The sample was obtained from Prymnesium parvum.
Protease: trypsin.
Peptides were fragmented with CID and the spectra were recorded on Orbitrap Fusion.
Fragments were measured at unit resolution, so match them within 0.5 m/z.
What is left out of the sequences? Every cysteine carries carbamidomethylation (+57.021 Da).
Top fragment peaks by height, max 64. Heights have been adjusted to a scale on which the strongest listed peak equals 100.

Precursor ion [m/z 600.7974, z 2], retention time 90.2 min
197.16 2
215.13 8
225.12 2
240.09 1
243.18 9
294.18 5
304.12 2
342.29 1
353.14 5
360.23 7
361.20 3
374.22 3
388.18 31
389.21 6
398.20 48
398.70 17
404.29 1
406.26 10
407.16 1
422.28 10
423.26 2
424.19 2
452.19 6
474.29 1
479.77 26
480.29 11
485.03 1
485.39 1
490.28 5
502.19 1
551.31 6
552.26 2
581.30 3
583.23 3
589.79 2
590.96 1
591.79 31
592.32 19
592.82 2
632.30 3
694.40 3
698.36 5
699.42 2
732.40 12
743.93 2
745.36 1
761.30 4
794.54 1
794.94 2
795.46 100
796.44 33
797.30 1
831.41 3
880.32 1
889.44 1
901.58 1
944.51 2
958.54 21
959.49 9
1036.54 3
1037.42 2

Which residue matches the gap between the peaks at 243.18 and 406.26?
gap=163.08; residue=tyrosine (Y); residue mass=163.06

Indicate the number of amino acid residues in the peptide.
9 amino acid residues.

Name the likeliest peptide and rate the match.
EIYPFEQFK 99%

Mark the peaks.
y2 294.18
y3 422.28
y4 551.31
y5 698.36
y6 795.46
y6²⁺ 398.20
y7 958.54
y7²⁺ 479.77
b2 243.18
b3 406.26
b2-H2O 225.12
b3-H2O 388.18
b5-H2O 632.30
b6-H2O 761.30
b8-H2O 1036.54
a2 215.13
p-H2O²⁺ 591.79
b3-H2O isotope 389.21
b3 isotope 407.16
y3 isotope 423.26
y4 isotope 552.26
y5 isotope 699.42
y6 isotope 796.44
y7 isotope 959.49

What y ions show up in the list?
y2, y3, y4, y5, y6 and y7.

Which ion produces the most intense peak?
The identity of the m/z 795.46 peak is y6: the last 6 residues (PFEQFK), charge 1+.

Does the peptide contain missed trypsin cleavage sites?
No, none.

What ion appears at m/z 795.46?
m/z 795.46: y6, the last 6 residues (PFEQFK), charge 1+.